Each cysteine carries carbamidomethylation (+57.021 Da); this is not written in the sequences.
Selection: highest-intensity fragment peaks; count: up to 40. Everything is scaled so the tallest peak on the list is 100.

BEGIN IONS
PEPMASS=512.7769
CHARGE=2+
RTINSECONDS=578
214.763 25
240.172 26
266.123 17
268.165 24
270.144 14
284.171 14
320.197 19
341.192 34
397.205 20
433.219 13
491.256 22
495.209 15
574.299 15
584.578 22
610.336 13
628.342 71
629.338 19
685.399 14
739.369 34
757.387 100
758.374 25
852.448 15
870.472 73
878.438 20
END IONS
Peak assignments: 284.171 is y2, 341.192 is y3, 628.342 is y5, 757.387 is y6, 870.472 is y7, 268.165 is b3, 397.205 is b4, 878.438 is b8, 610.336 is y5-H2O, 739.369 is y6-H2O, 852.448 is y7-H2O, 240.172 is a3
Possible peptides:
1. GPLESK[Lactyl]GHK (70%)

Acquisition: Origin (species): Homo sapiens. Sample conditions: strain: HepG2; material: cells; health: hepatoblastoma; genotype: SIRT1 knockout; extract: lysine lactylation peptide enrichment (pan anti-Kla). Proteins were proteolysed with trypsin. MS2 spectra: HCD, acquired on Q Exactive HF.